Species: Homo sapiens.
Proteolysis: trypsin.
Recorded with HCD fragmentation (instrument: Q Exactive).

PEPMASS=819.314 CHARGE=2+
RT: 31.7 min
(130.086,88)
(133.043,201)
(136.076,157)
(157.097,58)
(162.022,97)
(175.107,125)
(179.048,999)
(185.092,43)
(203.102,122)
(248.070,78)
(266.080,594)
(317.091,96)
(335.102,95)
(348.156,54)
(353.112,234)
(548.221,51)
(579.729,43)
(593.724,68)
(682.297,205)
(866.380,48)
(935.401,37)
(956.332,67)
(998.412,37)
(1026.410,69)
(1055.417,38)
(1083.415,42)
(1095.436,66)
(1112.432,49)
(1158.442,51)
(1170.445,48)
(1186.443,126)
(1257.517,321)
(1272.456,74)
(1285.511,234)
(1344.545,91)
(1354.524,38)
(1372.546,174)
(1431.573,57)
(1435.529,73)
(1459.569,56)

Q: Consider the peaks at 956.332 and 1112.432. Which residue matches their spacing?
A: The distance between the peaks is 156.100, which fits the residue mass of arginine (R), 156.101.

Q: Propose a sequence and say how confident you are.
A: TTYC(+57.02)RPSC(+57.02)C(+57.02)VSSC(+57.02), probability 99%

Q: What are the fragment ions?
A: 179.048 y1 +C(+57.02) | 266.080 y2 +S | 353.112 y3 +S | 956.332 y8 | 1112.432 y9 +R | 1272.456 y10 +C(+57.02) | 1435.529 y11 +Y | 203.102 b2 +TT | 682.297 b5 +YC(+57.02)R | 866.380 b7 +PS | 1026.410 b8 +C(+57.02) | 1186.443 b9 +C(+57.02) | 593.724 b9²⁺ | 1285.511 b10 +V | 1372.546 b11 +S | 1459.569 b12 +S | 248.070 y2-H2O | 335.102 y3-H2O | 185.092 b2-H2O | 348.156 b3-H2O | 1354.524 b11-H2O | 175.107 a2 | 998.412 a8 | 1158.442 a9 | 1257.517 a10 | 1344.545 a11 | 1431.573 a12 | 133.043 imm. C(cam) | 136.076 imm. Y

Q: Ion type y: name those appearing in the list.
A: y1, y2, y3, y8, y9, y10 and y11.

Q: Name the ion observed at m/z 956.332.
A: The identity of the m/z 956.332 peak is y8: the last 8 residues (PSCCVSSC), charge 1+.